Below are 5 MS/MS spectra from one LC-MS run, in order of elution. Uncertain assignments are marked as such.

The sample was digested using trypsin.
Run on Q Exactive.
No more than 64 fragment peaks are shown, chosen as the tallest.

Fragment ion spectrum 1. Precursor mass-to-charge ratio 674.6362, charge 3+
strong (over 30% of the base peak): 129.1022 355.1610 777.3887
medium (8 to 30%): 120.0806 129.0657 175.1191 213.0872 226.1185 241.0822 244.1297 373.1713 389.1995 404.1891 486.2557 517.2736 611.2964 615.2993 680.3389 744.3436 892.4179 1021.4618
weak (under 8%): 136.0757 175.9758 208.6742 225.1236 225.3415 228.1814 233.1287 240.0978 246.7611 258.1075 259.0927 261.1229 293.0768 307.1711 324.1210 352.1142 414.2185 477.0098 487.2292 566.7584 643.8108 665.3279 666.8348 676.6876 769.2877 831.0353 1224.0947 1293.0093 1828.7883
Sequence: [Carbamidomethyl]-VSEIEEEQEDPYLNDR
Posterior probability: 0.75
Lower-ranked matches: none
Neutral mass: 2020.887 Da
Annotation:
129.10: a1
136.08: imm(Y)
175.12: y1
213.09: int DP
226.12: b2-18
233.13: int PY-28
240.10: int EQ-18
241.08: int EE-18
244.13: b2
258.11: int EQ
259.09: int EE
261.12: int PY
355.16: b3-18
373.17: b3
389.20: y6(2+)
404.19: y3
486.26: b4
517.27: y4
615.30: b5
680.34: y5
744.34: b6
777.39: y6
892.42: y7
1021.46: y8

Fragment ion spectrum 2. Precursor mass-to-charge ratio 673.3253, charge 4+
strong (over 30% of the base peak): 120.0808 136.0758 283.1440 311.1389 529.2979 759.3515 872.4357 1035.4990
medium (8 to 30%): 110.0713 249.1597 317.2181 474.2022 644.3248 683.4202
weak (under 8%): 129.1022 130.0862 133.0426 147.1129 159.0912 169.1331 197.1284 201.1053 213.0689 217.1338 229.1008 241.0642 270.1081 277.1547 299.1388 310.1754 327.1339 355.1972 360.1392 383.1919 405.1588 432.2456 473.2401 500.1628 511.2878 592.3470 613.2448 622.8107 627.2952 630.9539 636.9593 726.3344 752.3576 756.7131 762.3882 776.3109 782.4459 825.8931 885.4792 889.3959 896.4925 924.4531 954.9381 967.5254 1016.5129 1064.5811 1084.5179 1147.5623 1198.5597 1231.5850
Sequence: C[Carbamidomethyl]PFPSRPDN[Deamidated]GFVNHPANPVLYYK
Posterior probability: 0.30
Lower-ranked matches: C[Carbamidomethyl]PFPSRPDNGFVN[Deamidated]HPANPVLYYK (0.05)
Same sequence; the site is what is uncertain.
Neutral mass: 2689.272 Da
Annotation (best match):
110.07: imm(H)
120.08: imm(F)
129.10: y1-18
130.09: y1-17
133.04: a1
136.08: imm(Y)
147.11: y1
310.18: y2
405.16: b3
473.24: y3
592.35: int PANPVL
636.96: b17(3+)
782.45: y6
889.40: b16-17(2+)
896.49: y7
954.94: b17(2+)
967.53: y8
1064.58: y9

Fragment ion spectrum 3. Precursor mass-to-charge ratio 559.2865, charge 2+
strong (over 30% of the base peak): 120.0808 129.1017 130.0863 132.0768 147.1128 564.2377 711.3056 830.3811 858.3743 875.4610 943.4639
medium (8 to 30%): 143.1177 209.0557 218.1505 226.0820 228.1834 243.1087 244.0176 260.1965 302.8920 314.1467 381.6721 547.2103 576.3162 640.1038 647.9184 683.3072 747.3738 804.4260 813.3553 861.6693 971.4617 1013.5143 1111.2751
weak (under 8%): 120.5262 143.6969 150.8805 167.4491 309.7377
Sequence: NQALDFFIK with a sodium ion in place of a proton (+21.982 Da); the site is not settled
Posterior probability: 0.90
Lower-ranked matches: none
Neutral mass: 1116.558 Da
Annotation:
120.08: imm(F)
129.10: y1-18
130.09: y1-17
147.11: y1
226.08: b2-17
243.11: b2
260.20: y2
314.15: b3
547.21: b5-17
564.24: b5
683.31: a6
711.31: b6
804.43: y6
830.38: a7
858.37: b7
875.46: y7
943.46: a8
971.46: b8

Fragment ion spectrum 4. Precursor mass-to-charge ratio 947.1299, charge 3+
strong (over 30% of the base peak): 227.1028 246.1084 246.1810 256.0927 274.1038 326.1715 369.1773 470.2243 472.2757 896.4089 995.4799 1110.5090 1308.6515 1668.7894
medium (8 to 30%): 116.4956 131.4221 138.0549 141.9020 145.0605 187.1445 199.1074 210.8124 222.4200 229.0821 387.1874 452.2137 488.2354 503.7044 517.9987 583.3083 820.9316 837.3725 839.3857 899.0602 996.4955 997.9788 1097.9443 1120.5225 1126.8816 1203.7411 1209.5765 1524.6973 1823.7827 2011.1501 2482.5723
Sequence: [Carbamidomethyl]-DTLTISGTPEVTC[Carbamidomethyl]VVVDVGHDDPEVK
Posterior probability: 0.35
Lower-ranked matches: none
Neutral mass: 2838.368 Da
Annotation:
145.06: a1
199.11: int TP
227.10: int PE
246.11: a2
246.18: y2
256.09: b2-18
274.10: b2
326.17: int PEV
369.18: b3-18
387.19: b3
470.22: b4-18
472.28: y4
488.24: b4
583.31: b5-18
839.39: y7
896.41: y8
995.48: y9
1110.51: y10
1209.58: y11
1308.65: y12
1668.79: y15

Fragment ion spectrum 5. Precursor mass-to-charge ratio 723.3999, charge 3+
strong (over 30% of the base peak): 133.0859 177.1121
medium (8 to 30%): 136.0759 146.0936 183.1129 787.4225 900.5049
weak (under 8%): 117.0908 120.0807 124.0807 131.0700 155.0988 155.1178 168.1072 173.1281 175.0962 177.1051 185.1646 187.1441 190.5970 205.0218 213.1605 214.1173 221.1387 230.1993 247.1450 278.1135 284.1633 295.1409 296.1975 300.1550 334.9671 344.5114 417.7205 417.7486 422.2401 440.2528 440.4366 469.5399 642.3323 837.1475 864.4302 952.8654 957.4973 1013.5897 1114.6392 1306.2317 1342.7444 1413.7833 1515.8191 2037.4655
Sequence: [Delta:H(2)C(2)]-VGLSGMAIADITLLSGFHALR
Posterior probability: 0.85
Lower-ranked matches: none
Neutral mass: 2167.178 Da; Residues the ladder does not order: V1-G2, S4-G5, M6-A7, D10-I11, S15-R21
Annotation:
120.08: imm(F)
155.12: a2
183.11: b2
296.20: b3
300.16: int IAD
422.24: b5-18
440.25: b5
642.33: b7
787.42: y7
900.50: y8
1013.59: y9
1114.64: y10
1342.74: y12
1413.78: y13